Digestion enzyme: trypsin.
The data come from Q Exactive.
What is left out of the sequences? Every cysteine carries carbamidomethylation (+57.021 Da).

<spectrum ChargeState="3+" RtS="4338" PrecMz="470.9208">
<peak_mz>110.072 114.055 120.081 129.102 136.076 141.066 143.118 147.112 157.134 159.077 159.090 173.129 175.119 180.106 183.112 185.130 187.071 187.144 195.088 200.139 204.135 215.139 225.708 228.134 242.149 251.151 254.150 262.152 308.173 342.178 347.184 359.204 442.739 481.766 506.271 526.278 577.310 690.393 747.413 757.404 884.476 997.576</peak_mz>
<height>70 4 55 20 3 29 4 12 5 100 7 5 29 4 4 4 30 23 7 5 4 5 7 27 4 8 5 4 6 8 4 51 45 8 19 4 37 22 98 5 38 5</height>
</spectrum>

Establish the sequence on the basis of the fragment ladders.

With a charge of 3+, the precursor at m/z 470.9208 amounts to 1409.741 Da as a neutral molecule.

The y series goes from the C-terminus, and its starting value is water plus a proton (19.018):
y1 175.119: +156.101 = R
y2 262.152: +87.033 = S
y3 359.204: +97.052 = P
y4 506.271: +147.067 = F
y5 577.310: +71.039 = A
y6 690.393: +113.083 = L/I
y7 747.413: +57.020 = G
y8 884.476: +137.063 = H
MH+ exceeds the last y ion by 526.27, corresponding to an unassigned stretch

Putting the steps together: [gap 526.27]HGLAFPSR. This is not a full sequence. Any L could be I.

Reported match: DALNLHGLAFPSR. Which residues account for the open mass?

526.27 = DALNL (calculated 526.275)
The whole peptide comes to 1409.742 Da, against 1409.741 measured.

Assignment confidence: 99%
Matched peaks: 110.07 Imm-H, 120.08 Imm-F, 157.13 AL-CO internal, 159.08 a2+, 175.12 y1+, 180.11 y3++, 185.13 AL internal, 187.07 b2+, 195.09 HG internal, 200.14 LN-CO internal, 228.13 LN internal, 242.15 GLA internal, 251.15 LH internal, 262.15 y2+, 308.17 LHG internal, 342.18 y3-NH3+, 359.20 y3+, 442.74 y8++, 506.27 y4+, 577.31 y5+, 690.39 y6+, 747.41 y7+, 884.48 y8+